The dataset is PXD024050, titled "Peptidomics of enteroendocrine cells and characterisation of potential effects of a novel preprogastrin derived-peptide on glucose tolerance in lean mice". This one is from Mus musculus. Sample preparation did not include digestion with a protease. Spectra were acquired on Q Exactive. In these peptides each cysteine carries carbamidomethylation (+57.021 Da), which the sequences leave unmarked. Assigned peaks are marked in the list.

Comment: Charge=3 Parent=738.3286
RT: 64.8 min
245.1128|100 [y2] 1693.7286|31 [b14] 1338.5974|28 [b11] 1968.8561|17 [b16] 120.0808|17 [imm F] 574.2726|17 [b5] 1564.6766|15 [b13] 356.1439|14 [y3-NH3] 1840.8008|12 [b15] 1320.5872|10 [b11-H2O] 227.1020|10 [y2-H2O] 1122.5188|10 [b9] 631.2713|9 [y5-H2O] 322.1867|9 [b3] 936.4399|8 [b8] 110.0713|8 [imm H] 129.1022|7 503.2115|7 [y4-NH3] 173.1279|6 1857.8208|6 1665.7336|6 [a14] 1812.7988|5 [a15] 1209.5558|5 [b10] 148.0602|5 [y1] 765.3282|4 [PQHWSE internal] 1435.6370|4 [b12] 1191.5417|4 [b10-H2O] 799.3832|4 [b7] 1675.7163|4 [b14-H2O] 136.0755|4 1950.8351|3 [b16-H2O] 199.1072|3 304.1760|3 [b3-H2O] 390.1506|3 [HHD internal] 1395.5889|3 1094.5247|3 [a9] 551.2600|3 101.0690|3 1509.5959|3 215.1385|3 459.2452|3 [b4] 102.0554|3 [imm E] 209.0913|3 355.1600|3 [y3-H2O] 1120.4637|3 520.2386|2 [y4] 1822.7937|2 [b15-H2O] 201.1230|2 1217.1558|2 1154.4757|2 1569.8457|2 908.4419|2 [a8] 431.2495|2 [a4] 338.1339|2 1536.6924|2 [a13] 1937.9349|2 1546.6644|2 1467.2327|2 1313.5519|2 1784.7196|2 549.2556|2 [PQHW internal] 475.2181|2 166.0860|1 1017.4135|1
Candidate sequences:
1. ALHHDPQHWSEPEEFQPE: 0.99
Elemental formula: C99H133N27O32 | Calculated mass: 2211.9610 Da | Precursor error: +1.3 ppm | Intensity explained: 85% | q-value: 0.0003 | From protein: Cytochrome P450 3A11 (Cyp3a11, Q64459) | Protein positions: 401-418 | Protein's organism: Mus musculus | Observed mass: 2211.964 Da | Order taken from the database: A1-H3, P6-Q7